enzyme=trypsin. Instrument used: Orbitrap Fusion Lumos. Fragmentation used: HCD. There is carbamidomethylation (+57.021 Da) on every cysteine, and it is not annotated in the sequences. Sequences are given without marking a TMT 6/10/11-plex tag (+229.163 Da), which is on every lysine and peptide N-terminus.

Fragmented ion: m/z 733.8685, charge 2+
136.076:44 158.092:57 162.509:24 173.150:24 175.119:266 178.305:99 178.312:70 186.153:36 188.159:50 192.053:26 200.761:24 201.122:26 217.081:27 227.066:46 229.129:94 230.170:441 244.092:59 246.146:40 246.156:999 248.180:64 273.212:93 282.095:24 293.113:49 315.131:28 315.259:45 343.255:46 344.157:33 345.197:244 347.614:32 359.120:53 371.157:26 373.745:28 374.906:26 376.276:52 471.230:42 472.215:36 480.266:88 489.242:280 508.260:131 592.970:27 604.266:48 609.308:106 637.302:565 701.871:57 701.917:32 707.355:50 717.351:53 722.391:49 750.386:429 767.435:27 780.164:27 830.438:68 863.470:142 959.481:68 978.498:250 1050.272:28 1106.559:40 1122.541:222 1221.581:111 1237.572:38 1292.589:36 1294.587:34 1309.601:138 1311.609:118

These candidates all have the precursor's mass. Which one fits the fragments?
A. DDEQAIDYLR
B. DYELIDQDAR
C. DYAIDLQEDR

B = DYELIDQDAR. The counts of b and y ions that match are 3 for A, 16 for B and 5 for C.

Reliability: 99%
Peak assignments:
175.119: y_1
246.156: y_2
489.242: y_4
604.266: y_5
717.351: y_6
830.438: y_7
959.481: y_8
1122.541: y_9
345.197: b_1
508.260: b_2
637.302: b_3
750.386: b_4
863.470: b_5
978.498: b_6
1106.559: b_7
1221.581: b_8
158.092: y_1-NH3
229.129: y_2-NH3
344.157: y_3-NH3
471.230: y_4-H2O
472.215: y_4-NH3
480.266: a_2
609.308: a_3
722.391: a_4
244.092: internal DQ
293.113: internal YE
315.131: internal QDA
359.120: internal DQD
136.076: immonium Y
230.170: intact tag